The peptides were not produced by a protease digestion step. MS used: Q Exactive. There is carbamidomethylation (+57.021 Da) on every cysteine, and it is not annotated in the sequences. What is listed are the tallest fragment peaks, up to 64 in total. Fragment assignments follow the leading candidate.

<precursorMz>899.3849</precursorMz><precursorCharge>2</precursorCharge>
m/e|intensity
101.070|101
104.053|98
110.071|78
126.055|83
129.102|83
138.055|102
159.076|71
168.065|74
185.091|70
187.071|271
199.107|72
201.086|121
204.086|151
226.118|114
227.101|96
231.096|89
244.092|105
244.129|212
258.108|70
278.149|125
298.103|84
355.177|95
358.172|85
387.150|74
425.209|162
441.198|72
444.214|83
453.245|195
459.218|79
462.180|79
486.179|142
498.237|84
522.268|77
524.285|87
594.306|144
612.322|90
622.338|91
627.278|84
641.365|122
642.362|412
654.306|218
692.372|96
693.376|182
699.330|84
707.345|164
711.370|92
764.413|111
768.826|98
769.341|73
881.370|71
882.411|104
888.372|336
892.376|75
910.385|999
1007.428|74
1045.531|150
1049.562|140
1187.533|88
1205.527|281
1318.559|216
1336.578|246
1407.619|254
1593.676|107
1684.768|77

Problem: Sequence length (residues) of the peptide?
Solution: Peptide length = 18 residues.

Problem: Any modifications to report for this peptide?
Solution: None to report.

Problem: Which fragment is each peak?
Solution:
462.180 y5
888.372 y9
425.209 b4
522.268 b5 +P
910.385 b9
1007.428 b10 +P
1205.527 b12 +PT
1336.578 b13 +M
1407.619 b14 +A
768.826 b15++ +E
1593.676 b16 +G
187.071 y2-H2O
244.092 y3-H2O
892.376 b9-H2O
1187.533 b12-H2O
1318.559 b13-H2O
199.107 int PT
201.086 int AE
227.101 int PE
258.108 int AEG
387.150 int AEGE
486.179 int PESGD
498.237 int PPTMA
627.278 int PPTMAE
104.053 immonium M
110.071 immonium H

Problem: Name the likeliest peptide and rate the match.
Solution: SISHPESGDPPTMAEGEG
Certainty: 0.99